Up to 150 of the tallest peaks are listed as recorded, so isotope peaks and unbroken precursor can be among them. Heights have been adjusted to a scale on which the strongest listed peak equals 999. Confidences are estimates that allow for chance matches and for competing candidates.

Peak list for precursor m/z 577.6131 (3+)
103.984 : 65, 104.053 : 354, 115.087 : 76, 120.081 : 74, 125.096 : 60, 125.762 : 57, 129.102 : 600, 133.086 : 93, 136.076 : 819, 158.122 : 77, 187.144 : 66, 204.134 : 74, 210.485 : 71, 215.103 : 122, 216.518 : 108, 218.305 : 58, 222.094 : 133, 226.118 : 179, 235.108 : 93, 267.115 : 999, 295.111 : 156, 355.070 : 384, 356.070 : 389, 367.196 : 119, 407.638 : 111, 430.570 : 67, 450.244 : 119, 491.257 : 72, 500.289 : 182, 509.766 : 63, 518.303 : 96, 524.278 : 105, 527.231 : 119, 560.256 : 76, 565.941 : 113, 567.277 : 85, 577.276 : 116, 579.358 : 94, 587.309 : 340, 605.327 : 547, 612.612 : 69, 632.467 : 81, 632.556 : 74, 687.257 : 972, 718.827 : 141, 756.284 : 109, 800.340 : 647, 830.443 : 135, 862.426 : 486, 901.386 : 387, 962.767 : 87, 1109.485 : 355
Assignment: KLEFSPQTLC[Carbamidomethyl]C[Carbamidomethyl]YGK
Chance of being right: 99%
Formula: C76H119N19O23S2
Precursor mass error: +0.4 ppm
Explained intensity: 52%
Bonds covered: 8 of 13
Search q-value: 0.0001
Protein: Histone acetyltransferase p300 (EP300, Q09472)
Location: 1167-1180
Peak identities:
| m/z | ion |
|---|---|
| 120.081 | immonium F |
| 129.102 | y1-H2O |
| 136.076 | immonium Y |
| 204.134 | y2 |
| 226.118 | int. PQ |
| 235.108 | int. FS |
| 367.196 | y3 |
| 500.289 | b4-H2O |
| 518.303 | b4 |
| 527.231 | y4 |
| 587.309 | b5-H2O |
| 605.327 | b5 |
| 687.257 | y5 |
| 800.340 | y6 |
| 830.443 | b7 |
| 901.386 | y7 |
| 1109.485 | y9-NH3 |

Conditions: Organism: Homo sapiens. Conditions of this sample: strain: HEK293; material: nuclear extract; extract: biotinylated RNA oligonucleotide pull-down. The digesting enzyme was trypsin. Measurements were performed with Q Exactive as the instrument. Fragment peaks have been charge-reduced to 1+ wherever their charge could be determined.